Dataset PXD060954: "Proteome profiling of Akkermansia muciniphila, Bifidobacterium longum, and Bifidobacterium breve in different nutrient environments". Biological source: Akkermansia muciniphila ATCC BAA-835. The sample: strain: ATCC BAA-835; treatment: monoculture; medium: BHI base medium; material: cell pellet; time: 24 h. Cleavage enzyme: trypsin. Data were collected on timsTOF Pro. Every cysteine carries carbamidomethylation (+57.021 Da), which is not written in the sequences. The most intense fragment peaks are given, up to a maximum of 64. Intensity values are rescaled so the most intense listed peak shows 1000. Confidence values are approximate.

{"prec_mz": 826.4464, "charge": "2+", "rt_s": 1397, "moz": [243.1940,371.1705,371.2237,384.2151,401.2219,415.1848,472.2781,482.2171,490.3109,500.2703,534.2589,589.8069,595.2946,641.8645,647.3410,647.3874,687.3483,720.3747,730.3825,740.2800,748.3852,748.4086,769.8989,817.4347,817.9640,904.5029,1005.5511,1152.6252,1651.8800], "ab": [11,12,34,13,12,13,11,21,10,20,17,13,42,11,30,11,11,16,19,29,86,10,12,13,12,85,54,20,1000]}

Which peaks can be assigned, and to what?
m/z 482.2171: y3
m/z 595.2946: y4
m/z 904.5029: y7
m/z 1005.5511: y8
m/z 1152.6252: y9
m/z 769.8989: y12^2
m/z 371.2237: b3
m/z 500.2703: b4
m/z 647.3410: b5
m/z 748.3852: b6
m/z 730.3825: b6-H2O
m/z 472.2781: a4
m/z 817.4347: precursor-H2O^2
m/z 1651.8800: precursor

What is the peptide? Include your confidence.
LKEEFTPLVLFCR, probability 99%